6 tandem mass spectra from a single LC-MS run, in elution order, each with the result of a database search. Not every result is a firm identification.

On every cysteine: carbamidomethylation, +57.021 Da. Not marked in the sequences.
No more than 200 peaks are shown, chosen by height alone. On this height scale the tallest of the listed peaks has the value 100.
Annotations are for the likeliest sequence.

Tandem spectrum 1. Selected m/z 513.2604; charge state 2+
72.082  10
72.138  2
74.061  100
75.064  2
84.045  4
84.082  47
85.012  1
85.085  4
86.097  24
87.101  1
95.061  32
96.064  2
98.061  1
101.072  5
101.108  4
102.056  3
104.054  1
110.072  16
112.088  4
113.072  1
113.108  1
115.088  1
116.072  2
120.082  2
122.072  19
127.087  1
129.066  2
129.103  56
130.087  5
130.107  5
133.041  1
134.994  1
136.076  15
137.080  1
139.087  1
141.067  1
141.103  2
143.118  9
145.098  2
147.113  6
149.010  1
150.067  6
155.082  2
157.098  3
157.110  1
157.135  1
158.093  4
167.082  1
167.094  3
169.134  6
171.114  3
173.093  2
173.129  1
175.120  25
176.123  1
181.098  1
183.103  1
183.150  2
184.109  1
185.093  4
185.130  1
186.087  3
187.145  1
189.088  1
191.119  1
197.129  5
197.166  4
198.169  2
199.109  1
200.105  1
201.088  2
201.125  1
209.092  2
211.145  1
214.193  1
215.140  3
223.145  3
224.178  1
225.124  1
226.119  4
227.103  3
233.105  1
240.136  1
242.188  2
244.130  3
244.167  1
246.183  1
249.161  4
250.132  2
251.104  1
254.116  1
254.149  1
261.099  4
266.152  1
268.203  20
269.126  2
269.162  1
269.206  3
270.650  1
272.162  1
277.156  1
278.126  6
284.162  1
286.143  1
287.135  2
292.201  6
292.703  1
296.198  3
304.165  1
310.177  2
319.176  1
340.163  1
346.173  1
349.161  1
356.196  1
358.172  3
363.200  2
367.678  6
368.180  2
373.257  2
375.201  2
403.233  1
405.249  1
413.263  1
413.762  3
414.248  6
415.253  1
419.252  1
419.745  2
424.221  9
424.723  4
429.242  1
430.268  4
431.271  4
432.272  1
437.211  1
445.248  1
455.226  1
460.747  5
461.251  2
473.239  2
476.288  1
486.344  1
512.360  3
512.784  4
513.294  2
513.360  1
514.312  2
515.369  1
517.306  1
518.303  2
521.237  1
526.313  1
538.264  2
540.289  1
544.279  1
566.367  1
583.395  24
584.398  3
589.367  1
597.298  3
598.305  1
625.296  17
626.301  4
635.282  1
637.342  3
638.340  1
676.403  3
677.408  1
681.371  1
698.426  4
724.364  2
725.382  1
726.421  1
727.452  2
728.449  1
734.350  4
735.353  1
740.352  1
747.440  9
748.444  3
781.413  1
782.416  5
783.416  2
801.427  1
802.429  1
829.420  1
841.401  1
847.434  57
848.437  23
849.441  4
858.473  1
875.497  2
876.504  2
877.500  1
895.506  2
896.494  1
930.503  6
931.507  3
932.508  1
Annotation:
175.120	y1
304.165	y2
375.201	y3
242.188	b2
405.249	b3
157.110	y1-H2O
158.093	y1-NH3
287.135	y2-NH3
358.172	y3-NH3
224.178	b2-H2O
101.108	a1
214.193	a2
84.045	imm E-H2O
84.082	imm K-NH3
86.097	imm L/I
102.056	imm E
104.054	imm M
112.088	imm R-NH3
136.076	imm Y
85.085	imm K-NH3 M+1
87.101	imm L/I M+1
137.080	imm Y M+1
176.123	y1 M+1
Peptide: KLYDMAER
Assignment confidence: 60%
Alternative assignments: none close

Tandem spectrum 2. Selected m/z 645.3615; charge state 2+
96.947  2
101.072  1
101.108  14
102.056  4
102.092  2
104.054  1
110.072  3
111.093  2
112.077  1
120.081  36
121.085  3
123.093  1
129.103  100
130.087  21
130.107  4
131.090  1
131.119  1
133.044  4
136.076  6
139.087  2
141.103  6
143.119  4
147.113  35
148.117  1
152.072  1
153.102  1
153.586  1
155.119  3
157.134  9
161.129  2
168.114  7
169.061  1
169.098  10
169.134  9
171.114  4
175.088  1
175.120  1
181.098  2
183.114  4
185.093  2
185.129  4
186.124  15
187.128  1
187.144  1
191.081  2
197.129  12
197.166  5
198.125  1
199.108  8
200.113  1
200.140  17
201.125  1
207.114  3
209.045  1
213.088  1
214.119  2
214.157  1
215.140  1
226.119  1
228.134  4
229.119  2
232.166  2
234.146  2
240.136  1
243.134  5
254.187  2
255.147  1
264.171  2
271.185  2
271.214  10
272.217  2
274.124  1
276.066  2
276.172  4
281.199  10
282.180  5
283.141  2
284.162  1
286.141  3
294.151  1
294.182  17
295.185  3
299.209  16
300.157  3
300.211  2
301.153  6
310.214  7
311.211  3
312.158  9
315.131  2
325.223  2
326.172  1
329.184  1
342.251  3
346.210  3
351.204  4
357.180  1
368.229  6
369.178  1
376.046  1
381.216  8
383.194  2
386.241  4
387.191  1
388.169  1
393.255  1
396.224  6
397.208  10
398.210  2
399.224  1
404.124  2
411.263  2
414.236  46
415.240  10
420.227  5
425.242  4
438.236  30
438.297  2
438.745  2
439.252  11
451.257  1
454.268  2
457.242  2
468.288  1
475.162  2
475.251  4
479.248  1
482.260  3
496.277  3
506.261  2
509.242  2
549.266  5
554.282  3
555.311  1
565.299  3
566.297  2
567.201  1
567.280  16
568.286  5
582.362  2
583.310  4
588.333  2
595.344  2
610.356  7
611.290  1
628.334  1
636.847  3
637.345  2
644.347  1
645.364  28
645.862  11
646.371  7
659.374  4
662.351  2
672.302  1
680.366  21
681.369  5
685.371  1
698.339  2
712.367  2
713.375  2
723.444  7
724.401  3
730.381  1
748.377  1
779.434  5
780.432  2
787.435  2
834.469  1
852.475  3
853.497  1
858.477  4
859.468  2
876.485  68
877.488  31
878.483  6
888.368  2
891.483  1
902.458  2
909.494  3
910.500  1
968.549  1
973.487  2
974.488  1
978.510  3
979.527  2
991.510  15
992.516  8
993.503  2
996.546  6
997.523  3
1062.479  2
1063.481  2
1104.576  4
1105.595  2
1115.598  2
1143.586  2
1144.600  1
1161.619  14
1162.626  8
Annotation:
147.113	y1
294.182	y2
381.216	y3
438.236	y4
567.280	y5
680.366	y6
779.434	y7
876.485	y8
438.745	y8 2+
991.510	y9
1161.619	y11
186.124	b2
299.209	b3
414.236	b4
610.356	b6
723.444	b7
852.475	b8
909.494	b9
996.546	b10
129.103	y1-H2O
130.087	y1-NH3
276.172	y2-H2O
420.227	y4-H2O
549.266	y5-H2O
662.351	y6-H2O
858.477	y8-H2O
859.468	y8-NH3
973.487	y9-H2O
168.114	b2-H2O
169.098	b2-NH3
281.199	b3-H2O
282.180	b3-NH3
396.224	b4-H2O
397.208	b4-NH3
834.469	b8-H2O
891.483	b9-H2O
979.527	b10-NH3
101.108	a1
271.214	a3
386.241	a4
582.362	a6
968.549	a10
636.847	p-NH3 2+
645.364	p 2+
143.119	GI-CO internal
169.134	PV-CO internal
171.114	GI internal
185.093	DP-CO internal
197.129	PV internal
201.125	ID-CO internal
213.088	DP internal
215.140	LE-CO internal
229.119	ID internal
243.134	LE internal
286.141	GID internal
300.157	LEG internal
310.214	PVL internal
312.158	DPV internal
326.172	IDP internal
383.194	GIDP internal
387.191	LEGS internal
399.224	VLEG internal
425.242	IDPV internal
496.277	PVLEG internal
583.310	PVLEGS internal
102.056	imm E
120.081	imm F
121.085	imm F M+1
130.107	y1-H2O M+1
131.090	y1-NH3 M+1
148.117	y1 M+1
187.128	b2 M+1
272.217	a3 M+1
295.185	y2 M+1
300.211	b3 M+1
398.210	b4-NH3 M+1
415.240	b4 M+1
568.286	y5 M+1
637.345	p-NH3 2+ M+1
645.862	p 2+ M+1
681.369	y6 M+1
780.432	y7 M+1
877.488	y8 M+1
910.500	b9 M+1
974.488	y9-H2O M+1
992.516	y9 M+1
1162.626	y11 M+1
Peptide: KGIDPVLEGSFK
Assignment confidence: 99%
Alternative assignments: none close
Calculated mass: 1288.7027 Da | Protein: Nitrite oxidoreductase subunit A (narG, Q1PZD8)

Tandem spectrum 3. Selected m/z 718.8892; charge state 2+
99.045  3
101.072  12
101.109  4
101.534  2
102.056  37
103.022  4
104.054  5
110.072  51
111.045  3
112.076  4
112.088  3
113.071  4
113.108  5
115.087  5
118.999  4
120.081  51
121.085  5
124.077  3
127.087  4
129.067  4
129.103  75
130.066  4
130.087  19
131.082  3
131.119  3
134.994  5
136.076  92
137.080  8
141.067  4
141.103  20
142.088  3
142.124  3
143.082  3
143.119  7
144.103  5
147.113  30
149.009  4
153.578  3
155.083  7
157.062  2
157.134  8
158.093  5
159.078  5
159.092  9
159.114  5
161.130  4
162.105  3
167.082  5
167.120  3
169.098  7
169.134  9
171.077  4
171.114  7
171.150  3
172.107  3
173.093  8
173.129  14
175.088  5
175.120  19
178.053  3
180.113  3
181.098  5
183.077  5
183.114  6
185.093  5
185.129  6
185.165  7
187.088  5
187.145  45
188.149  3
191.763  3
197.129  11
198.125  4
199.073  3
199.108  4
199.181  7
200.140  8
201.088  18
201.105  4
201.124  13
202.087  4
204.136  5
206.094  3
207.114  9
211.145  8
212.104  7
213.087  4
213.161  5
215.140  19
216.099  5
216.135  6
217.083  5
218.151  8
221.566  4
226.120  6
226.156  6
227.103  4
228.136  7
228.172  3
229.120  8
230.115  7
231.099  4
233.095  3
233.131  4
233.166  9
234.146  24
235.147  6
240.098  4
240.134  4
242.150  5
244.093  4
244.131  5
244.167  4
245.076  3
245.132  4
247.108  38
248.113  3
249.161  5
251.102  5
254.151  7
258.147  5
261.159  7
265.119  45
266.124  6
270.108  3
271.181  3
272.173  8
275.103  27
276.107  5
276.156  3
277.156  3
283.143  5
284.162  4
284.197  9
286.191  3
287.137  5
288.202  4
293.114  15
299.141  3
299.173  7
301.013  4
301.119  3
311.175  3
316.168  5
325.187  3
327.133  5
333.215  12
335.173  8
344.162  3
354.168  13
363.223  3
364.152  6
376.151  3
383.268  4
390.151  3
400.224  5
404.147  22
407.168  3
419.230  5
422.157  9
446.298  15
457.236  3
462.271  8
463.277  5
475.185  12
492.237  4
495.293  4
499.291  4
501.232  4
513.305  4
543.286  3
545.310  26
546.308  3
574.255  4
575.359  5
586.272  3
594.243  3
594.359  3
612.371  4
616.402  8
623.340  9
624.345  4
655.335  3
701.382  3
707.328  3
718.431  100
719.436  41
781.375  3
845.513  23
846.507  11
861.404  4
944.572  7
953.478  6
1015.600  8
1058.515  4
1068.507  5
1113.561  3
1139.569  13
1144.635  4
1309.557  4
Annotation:
147.113	y1
234.146	y2
333.215	y3
446.298	y4
616.402	y6
845.513	y8
944.572	y9
293.114	b2
422.157	b3
129.103	y1-H2O
130.087	y1-NH3
216.135	y2-H2O
275.103	b2-H2O
404.147	b3-H2O
475.185	b4-H2O
574.255	b5-H2O
102.056	a1
265.119	a2
284.197	GIL internal
287.137	TQG internal
299.173	QGI internal
364.152	YEA internal
383.268	GILV internal
101.072	imm Q
101.109	imm K
136.076	imm Y
137.080	imm Y M+1
235.147	y2 M+1
266.124	a2 M+1
276.107	b2-H2O M+1
Peptide: EYEAVTQGILVSK
Assignment confidence: 99%
Alternative assignments: none close
Calculated mass: 1435.7559 Da | Protein: Peptidase M1 membrane alanine aminopeptidase domain-containing protein (KsCSTR_49530, Q1PVE4)

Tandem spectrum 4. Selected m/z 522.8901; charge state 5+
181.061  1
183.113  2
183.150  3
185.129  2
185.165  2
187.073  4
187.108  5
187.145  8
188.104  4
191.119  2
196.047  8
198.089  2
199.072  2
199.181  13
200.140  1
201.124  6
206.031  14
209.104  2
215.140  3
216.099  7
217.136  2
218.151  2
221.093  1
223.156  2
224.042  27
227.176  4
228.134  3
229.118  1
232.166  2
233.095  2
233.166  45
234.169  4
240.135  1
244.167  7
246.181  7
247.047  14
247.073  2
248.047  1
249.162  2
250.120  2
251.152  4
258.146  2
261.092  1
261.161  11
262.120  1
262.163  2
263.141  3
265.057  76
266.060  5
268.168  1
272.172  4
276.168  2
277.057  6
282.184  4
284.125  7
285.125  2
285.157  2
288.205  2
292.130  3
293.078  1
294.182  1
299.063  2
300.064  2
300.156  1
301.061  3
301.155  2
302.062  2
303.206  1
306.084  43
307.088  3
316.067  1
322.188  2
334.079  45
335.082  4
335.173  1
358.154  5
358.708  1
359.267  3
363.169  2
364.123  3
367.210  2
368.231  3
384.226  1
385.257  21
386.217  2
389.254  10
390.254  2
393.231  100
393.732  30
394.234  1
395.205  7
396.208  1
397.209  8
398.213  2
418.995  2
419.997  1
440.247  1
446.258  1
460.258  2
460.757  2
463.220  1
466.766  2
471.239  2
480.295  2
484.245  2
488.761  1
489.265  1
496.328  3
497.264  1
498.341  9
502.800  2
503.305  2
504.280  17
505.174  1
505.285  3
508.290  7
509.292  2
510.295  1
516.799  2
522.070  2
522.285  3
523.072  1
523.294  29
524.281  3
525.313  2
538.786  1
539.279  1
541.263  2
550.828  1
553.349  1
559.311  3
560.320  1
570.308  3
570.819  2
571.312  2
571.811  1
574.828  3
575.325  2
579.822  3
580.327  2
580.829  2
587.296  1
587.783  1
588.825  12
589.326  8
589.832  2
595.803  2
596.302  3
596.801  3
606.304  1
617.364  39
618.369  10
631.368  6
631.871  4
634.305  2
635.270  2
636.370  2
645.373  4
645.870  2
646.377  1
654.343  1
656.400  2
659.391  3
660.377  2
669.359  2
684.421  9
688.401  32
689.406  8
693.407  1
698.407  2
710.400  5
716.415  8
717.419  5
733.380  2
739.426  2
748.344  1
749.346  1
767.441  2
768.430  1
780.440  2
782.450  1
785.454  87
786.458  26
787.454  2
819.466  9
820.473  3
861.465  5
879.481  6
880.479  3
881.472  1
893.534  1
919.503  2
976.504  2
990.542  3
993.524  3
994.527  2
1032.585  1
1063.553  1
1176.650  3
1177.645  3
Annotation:
246.181	y2
359.267	y3
496.328	y4
659.391	y5
716.415	y6
358.708	y6 2+
879.481	y7
440.247	y7 2+
993.524	y8
497.264	y8 2+
187.108	b2
258.146	b3
395.205	b4
508.290	b5
919.503	b9
460.258	b9 2+
1032.585	b10
516.799	b10 2+
1176.650	b12
588.825	b12 2+
645.373	b13 2+
976.504	b19 2+
538.786	y9-H2O 2+
539.279	y9-NH3 2+
595.803	y10-H2O 2+
596.302	y10-NH3 2+
240.135	b3-H2O
579.822	b12-H2O 2+
636.370	b13-H2O 2+
693.407	b14-NH3 2+
367.210	a4
480.295	a5
396.208	b4 M+1
460.757	b9 2+ M+1
509.292	b5 M+1
580.327	b12-H2O 2+ M+1
580.829	b12-H2O 2+ M+2
589.326	b12 2+ M+1
589.832	b12 2+ M+2
596.801	y10-NH3 2+ M+1
645.870	b13 2+ M+1
646.377	b13 2+ M+2
717.419	y6 M+1
880.479	y7 M+1
994.527	y8 M+1
1177.645	b12 M+1
Peptide: SVAHLKPGELSGIINTNYGYHIVK
Assignment confidence: 90%
Alternative assignments: none close
Calculated mass: 2609.3966 Da | Protein: Peptidyl-prolyl cis-trans isomerase ppiD (psrA, Q1Q5X6)

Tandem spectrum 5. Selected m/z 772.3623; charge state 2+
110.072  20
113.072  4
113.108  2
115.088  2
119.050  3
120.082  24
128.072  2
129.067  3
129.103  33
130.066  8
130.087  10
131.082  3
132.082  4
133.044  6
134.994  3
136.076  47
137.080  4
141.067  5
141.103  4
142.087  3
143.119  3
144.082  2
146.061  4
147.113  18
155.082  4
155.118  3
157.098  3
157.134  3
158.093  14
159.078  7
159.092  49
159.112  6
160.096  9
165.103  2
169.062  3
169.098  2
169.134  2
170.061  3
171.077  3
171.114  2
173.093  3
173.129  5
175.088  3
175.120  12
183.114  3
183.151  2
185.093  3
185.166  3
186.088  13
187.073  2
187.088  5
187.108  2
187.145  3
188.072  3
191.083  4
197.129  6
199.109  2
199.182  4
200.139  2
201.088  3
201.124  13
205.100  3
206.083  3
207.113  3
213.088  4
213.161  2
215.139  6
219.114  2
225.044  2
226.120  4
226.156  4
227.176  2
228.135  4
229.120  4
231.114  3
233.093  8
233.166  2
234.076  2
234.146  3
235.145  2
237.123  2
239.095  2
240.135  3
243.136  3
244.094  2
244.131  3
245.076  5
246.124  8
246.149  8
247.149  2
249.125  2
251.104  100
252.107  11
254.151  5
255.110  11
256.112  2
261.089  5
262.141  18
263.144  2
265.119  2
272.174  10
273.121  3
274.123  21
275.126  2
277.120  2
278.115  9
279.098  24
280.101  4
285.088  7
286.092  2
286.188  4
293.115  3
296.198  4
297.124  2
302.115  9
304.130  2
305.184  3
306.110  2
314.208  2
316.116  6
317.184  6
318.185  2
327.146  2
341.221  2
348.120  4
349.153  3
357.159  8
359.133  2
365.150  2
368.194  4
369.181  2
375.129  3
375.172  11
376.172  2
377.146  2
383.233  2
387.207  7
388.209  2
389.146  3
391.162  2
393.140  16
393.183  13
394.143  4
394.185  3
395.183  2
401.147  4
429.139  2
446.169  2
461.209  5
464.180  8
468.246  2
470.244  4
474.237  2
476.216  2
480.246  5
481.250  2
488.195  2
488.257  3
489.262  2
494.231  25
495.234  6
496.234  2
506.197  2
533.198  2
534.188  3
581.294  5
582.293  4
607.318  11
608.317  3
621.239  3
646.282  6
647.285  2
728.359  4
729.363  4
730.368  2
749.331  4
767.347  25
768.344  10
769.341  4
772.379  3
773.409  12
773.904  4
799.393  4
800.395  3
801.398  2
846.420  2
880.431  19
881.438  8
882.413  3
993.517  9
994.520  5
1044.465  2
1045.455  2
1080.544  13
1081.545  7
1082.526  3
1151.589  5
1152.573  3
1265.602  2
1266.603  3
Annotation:
147.113	y1
262.141	y2
393.183	y3
494.231	y4
607.318	y5
767.347	y6
880.431	y7
993.517	y8
1080.544	y9
1151.589	y10
279.098	b2
393.140	b3
464.180	b4
129.103	y1-H2O
130.087	y1-NH3
244.131	y2-H2O
375.172	y3-H2O
476.216	y4-H2O
749.331	y6-H2O
488.257	y8-H2O 2+
261.089	b2-H2O
375.129	b3-H2O
446.169	b4-H2O
533.198	b5-H2O
534.188	b5-NH3
646.282	b6-H2O
251.104	a2
365.150	a3
131.082	AS-CO internal
141.067	AS-H2O internal
158.093	NA-CO internal
159.078	AS internal
173.129	SL-CO internal
183.114	SL-H2O internal
186.088	NA internal
187.145	LT-CO internal
197.129	LT-H2O internal
199.182	LI-CO internal
201.124	SL internal
215.139	LT internal
227.176	LI internal
255.110	NAS-H2O internal
273.121	NAS internal
274.123	IC internal
278.115	YN internal
296.198	SLI-H2O internal
314.208	SLI internal
349.153	YNA internal
387.207	LIC internal
461.209	LTMD internal
474.237	SLIC internal
133.044	imm C(cam)
136.076	imm Y
137.080	imm Y M+1
252.107	a2 M+1
256.112	NAS-H2O internal M+1
263.144	y2 M+1
275.126	IC internal M+1
280.101	b2 M+1
376.172	y3-H2O M+1
388.209	LIC internal M+1
394.143	b3 M+1
394.185	y3 M+1
495.234	y4 M+1
496.234	y4 M+2
608.317	y5 M+1
647.285	b6-H2O M+1
768.344	y6 M+1
769.341	y6 M+2
881.438	y7 M+1
994.520	y8 M+1
1081.545	y9 M+1
Peptide: DYNASLICLTMDK
Assignment confidence: 99%
Alternative assignments: none close
Calculated mass: 1542.7058 Da | Protein: 5-methyltetrahydrofolate:corrinoid/iron-sulfur protein co-methyltransferase (acsE, Q1PYX7)

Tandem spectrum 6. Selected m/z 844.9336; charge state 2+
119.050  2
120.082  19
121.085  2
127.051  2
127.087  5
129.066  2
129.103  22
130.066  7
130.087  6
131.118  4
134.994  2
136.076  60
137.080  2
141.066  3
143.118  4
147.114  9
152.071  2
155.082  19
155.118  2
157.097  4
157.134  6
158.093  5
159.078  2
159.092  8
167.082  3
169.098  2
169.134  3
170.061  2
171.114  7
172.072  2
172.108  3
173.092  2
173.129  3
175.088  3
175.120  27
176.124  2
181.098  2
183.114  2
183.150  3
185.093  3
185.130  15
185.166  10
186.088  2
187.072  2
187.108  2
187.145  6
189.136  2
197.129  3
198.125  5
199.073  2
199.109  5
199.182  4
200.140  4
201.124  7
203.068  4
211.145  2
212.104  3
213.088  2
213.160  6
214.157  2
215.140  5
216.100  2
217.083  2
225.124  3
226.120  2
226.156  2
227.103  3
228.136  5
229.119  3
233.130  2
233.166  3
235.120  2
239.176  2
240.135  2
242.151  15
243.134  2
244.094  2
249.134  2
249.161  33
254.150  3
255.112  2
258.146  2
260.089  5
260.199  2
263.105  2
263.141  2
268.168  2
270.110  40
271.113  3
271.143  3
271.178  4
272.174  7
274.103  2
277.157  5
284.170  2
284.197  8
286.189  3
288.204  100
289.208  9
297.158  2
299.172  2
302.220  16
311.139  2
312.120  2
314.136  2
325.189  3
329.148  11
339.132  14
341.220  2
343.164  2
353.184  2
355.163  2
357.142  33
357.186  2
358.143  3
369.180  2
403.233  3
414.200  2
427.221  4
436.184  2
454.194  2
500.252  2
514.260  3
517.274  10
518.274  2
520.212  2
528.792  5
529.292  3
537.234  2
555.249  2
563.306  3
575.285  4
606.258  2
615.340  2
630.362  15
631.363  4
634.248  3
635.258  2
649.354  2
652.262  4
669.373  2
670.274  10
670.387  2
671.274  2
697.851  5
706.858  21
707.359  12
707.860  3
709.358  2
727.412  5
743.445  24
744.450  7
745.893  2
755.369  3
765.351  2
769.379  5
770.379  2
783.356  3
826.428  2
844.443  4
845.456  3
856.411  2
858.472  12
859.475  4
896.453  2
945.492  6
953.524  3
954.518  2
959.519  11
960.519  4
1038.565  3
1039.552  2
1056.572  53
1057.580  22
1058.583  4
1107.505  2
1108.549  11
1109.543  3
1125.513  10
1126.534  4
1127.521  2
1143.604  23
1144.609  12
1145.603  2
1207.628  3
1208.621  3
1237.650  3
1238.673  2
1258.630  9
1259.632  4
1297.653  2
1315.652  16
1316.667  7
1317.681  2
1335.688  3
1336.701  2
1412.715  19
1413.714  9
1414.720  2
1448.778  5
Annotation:
175.120	y1
288.204	y2
403.233	y3
517.274	y4
630.362	y5
743.445	y6
858.472	y7
959.519	y8
1056.572	y9
528.792	y9 2+
1143.604	y10
1258.630	y11
1315.652	y12
1412.715	y13
706.858	y13 2+
277.157	b2
158.093	y1-NH3
271.178	y2-NH3
500.252	y4-NH3
1038.565	y9-H2O
1039.552	y9-NH3
563.306	y10-H2O 2+
1297.653	y12-H2O
697.851	y13-H2O 2+
249.161	a2
127.087	PG-CO internal
155.082	PG internal
157.097	SP-CO internal
167.082	SP-H2O internal
171.114	PT-CO internal
181.098	PT-H2O internal
183.150	LP-CO internal
185.093	SP internal
199.073	TD-H2O internal
199.109	PT internal
200.140	IN-CO internal
201.124	DI-CO internal
203.068	DS internal
211.145	LP internal
217.083	TD internal
228.136	IN internal
229.119	DI internal
260.089	GDS internal
268.168	LPG internal
270.110	PGD internal
314.136	PTD internal
341.220	IIN internal
343.164	IND internal
357.142	PGDS internal
427.221	PTDI internal
454.194	PGDSP internal
136.076	imm Y
137.080	imm Y M+1
176.124	y1 M+1
271.113	PGD internal M+1
289.208	y2 M+1
358.143	PGDS internal M+1
518.274	y4 M+1
529.292	y9 2+ M+1
631.363	y5 M+1
707.359	y13 2+ M+1
707.860	y13 2+ M+2
744.450	y6 M+1
859.475	y7 M+1
960.519	y8 M+1
1057.580	y9 M+1
1058.583	y9 M+2
1144.609	y10 M+1
1145.603	y10 M+2
1259.632	y11 M+1
1316.667	y12 M+1
1317.681	y12 M+2
1413.714	y13 M+1
1414.720	y13 M+2
Peptide: YLPGDSPTDIINDIR
Assignment confidence: 99%
Alternative assignments: none close
Calculated mass: 1687.8417 Da | Protein: Putative succinyl-diaminopimelate desuccinylase (dapE, Q1Q1P1)

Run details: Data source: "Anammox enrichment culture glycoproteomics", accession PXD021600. Organisms in this study: Candidatus Kuenenia stuttgartensis and Candidatus Brocadia sapporoensis. Experimental condition: material: enrichment culture biomass. The protease used was trypsin. Mass spectrometer: Q Exactive. Fragmentation method: HCD.